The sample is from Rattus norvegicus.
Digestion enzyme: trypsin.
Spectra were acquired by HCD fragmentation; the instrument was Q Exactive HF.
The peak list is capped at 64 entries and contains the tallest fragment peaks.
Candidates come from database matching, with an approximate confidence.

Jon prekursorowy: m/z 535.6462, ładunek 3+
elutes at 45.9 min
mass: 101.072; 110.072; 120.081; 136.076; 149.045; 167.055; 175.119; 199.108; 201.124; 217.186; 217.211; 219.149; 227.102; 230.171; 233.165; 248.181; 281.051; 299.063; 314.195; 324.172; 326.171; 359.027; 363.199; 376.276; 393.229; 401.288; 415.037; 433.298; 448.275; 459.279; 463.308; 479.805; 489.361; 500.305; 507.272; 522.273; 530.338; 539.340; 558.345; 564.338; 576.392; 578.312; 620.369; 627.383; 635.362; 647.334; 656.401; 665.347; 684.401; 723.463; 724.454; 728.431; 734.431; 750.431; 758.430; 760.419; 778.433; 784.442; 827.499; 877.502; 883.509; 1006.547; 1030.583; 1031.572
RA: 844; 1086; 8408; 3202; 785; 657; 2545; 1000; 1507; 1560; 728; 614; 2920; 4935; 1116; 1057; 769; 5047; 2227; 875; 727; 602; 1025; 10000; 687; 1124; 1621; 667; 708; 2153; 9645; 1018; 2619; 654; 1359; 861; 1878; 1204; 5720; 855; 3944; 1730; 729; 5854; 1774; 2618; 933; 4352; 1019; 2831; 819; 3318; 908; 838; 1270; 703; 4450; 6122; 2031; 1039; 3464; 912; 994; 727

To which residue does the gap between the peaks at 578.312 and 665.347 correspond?
The gap equals 87.035 and corresponds to serine (S), which has a residue mass of 87.032.

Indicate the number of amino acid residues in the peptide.
A total of 12 residues.

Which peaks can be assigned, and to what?
y1+ 175.119 | y3+ 401.288 | y4+ 530.338 | y5+ 627.383 | y5++ 314.195 | y6+ 728.431 | y7+ 827.499 | b1+ 393.229 | b2+ 507.272 | b3+ 578.312 | b4+ 665.347 | b5+ 778.433 | b6+ 877.502 | b4-H2O+ 647.334 | b5-H2O+ 760.419 | a5+ 750.431 | imm Y 136.076 | whole tag 230.171

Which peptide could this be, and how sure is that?
* (tmt)-YNASLVTPEILR: 99%

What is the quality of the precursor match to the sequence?
The error is +1.9 ppm, given a calculated m/z of 535.6452.

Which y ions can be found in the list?
y1, y3, y4, y5, y6 and y7.

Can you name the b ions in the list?
b1, b2, b3, b4, b5 and b6.